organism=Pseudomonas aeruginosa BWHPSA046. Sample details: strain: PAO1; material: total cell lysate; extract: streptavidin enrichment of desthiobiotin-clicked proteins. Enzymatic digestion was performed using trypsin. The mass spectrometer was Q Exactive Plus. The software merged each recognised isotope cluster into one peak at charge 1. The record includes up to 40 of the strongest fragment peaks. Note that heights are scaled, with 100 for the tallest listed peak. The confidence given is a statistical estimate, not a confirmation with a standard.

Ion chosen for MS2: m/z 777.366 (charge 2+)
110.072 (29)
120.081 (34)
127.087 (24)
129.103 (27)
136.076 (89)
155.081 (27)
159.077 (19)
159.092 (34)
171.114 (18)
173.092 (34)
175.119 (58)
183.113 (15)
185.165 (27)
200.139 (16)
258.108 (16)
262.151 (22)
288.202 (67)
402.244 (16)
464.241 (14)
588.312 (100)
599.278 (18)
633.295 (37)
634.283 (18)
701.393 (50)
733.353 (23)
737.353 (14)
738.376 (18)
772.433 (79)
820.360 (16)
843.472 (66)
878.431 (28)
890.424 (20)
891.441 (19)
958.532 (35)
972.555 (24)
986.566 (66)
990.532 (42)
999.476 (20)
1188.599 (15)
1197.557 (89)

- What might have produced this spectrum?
  * TAEDM[Oxidation]FAALGAGDLR - very high

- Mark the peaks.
  imm F at 120.081 | b2-H2O at 155.081 | int(LG) at 171.114 | b2 at 173.092 | y1 at 175.119 | y2 at 288.202 | y6 at 588.312 | y7 at 701.393 | y8 at 772.433 | y9 at 843.472 | y10 at 990.532 | y12-CH4SO at 1188.599

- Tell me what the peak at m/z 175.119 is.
  The peak at m/z 175.119 comes from y1, that is, the last residue (R), charge 1+.

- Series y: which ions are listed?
  y1, y2, y6, y7, y8, y9 and y10.

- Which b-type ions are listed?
  b2.

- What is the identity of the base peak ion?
  m/z: 588.312 | Ion: y6 | Description: the last 6 residues (GAGDLR), charge 1+